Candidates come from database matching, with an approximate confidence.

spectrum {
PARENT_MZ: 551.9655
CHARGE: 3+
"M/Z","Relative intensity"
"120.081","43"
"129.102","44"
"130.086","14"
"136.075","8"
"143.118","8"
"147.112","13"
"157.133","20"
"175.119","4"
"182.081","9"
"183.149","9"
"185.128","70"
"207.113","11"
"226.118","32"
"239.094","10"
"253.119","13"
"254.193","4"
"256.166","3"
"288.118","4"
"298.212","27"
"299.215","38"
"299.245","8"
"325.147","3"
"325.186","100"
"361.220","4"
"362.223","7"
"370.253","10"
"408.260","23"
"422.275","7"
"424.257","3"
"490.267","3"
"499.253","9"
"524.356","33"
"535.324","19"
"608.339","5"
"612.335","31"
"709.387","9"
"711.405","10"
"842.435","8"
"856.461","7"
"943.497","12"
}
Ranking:
- KPDGTLVSFTADFKK (99%)
Cleavages seen: 8 of 14
Protein: Out at first protein homolog (OAF, Q86UD1)
Protein positions: 63-77
Neutral mass: 1652.875 Da
Labelled peaks: y1-H2O (129.10) | immonium F (120.08) | b6 (612.34) | y1-NH3 (130.09) | y1 (147.11) | y8 (943.50) | b7 (711.41) | y6 (709.39) | b5 (499.25) | y3 (422.28) | y7 (856.46) | y5 (608.34) | int TAD (288.12)

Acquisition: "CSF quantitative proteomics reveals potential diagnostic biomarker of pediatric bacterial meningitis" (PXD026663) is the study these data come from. Sample: Homo sapiens. Conditions of this sample: material: cerebrospinal fluid. Digestion protease: trypsin. Acquisition was done on Q Exactive. Processing: isotope clusters collapsed and converted to charge 1; other peaks left as measured.